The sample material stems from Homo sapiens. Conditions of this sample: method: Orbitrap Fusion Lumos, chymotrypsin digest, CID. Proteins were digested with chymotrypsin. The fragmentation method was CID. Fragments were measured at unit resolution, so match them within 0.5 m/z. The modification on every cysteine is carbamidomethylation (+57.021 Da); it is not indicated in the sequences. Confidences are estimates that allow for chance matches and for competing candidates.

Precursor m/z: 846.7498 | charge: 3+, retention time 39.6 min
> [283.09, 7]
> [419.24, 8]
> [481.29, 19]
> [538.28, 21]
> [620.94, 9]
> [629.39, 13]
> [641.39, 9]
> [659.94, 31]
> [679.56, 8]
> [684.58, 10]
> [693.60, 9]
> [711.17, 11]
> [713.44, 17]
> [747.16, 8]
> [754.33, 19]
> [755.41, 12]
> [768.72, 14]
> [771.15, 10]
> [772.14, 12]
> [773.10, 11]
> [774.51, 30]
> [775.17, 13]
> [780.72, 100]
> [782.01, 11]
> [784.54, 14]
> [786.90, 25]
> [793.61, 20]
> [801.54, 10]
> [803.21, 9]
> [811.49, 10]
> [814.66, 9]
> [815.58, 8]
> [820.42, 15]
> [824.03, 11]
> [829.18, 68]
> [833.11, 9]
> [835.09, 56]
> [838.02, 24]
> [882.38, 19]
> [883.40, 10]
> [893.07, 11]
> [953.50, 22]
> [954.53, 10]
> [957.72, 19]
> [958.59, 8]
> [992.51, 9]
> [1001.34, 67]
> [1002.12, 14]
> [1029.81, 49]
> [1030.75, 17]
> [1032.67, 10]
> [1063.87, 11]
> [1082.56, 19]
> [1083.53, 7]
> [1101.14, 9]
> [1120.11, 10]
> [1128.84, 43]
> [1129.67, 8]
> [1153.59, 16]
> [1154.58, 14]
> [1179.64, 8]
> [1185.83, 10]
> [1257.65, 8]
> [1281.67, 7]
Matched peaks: 283.09 -> y2; 481.29 -> y4; 538.28 -> y5; 629.39 -> b13^2+; 641.39 -> y12^2+; 684.58 -> b14-H2O^2+; 693.60 -> b14^2+; 713.44 -> b8; 754.33 -> y7; 755.41 -> y7 isotope; 784.54 -> b16-H2O^2+; 793.61 -> b16^2+; 829.18 -> b17^2+; 882.38 -> y8; 883.40 -> y8 isotope; 893.07 -> b18^2+; 953.50 -> y9; 954.53 -> y9 isotope; 957.72 -> b19^2+; 1001.34 -> b20^2+; 1029.81 -> b21^2+; 1063.87 -> y21^2+; 1082.56 -> y10; 1083.53 -> y10 isotope; 1128.84 -> b23^2+; 1153.59 -> y11; 1154.58 -> y11 isotope; 1257.65 -> b13; 1281.67 -> y12
Candidate peptides:
1) GKQVGSGVTTDQVQAEAKESGPTTY, probability 99%
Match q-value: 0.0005
Measured neutral mass: 2537.228 Da
Termini: one end was not made by the enzyme
Residues whose order the peaks leave open: G1-V4, G5-V8, T9-V13, P22-T23, T24-Y25